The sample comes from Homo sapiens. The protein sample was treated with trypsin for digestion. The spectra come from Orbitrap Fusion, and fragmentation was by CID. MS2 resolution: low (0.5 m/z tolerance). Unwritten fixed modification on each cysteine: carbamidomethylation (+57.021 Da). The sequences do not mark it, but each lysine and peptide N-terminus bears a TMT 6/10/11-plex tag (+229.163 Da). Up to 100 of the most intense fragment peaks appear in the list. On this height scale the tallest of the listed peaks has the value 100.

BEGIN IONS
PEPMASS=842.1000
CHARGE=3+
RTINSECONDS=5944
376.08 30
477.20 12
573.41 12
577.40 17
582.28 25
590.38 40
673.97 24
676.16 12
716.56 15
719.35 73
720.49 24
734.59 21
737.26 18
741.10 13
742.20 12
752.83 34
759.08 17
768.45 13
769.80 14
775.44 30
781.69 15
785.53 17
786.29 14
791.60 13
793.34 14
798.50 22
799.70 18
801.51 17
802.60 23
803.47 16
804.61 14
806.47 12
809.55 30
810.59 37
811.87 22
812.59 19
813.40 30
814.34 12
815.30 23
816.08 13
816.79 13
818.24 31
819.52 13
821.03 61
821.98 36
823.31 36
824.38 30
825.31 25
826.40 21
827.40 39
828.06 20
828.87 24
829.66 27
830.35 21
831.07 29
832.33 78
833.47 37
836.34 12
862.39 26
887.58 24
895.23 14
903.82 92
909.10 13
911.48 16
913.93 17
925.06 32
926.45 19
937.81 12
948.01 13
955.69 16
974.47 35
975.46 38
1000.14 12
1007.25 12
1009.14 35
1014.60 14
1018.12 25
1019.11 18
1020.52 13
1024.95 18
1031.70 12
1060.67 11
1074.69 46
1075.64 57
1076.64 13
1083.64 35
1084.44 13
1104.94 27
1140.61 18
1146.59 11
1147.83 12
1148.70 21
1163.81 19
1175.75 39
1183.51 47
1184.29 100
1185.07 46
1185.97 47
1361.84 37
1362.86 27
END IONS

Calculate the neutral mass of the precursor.
Applying (m/z − 1.00728) × 3 yields 2523.278 Da.

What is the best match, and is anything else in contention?
1. SCLENSSRPTSTIWVSMLAR | 99%

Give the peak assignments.
577.40 (y(5)), 862.39 (y(7)), 975.46 (y(8)), 903.82 (y(16)^2+), 1104.94 (y(19)^2+), 477.20 (b(2)), 590.38 (b(3)), 719.35 (b(4)), 775.44 (b(12)^2+), 832.33 (b(13)^2+), 925.06 (b(14)^2+), 974.47 (b(15)^2+), 1018.12 (b(16)^2+), 1083.64 (b(17)^2+), 1175.75 (b(19)^2+), 582.28 (y(10)^2+ or b(8)^2+), 1146.59 (b(8)-NH3 or y(10)-NH3), 1163.81 (y(10) or b(8)), 1361.84 (y(12) or b(10)), 836.34 (p-H2O^3+), 720.49 (b(4) 13C)

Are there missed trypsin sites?
There are none.

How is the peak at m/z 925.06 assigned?
m/z 925.06 = b(14)^2+; the first 14 residues (SCLENSSRPTSTIW), charge 2+.

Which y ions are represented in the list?
y5, y7, y8, y16 and y19.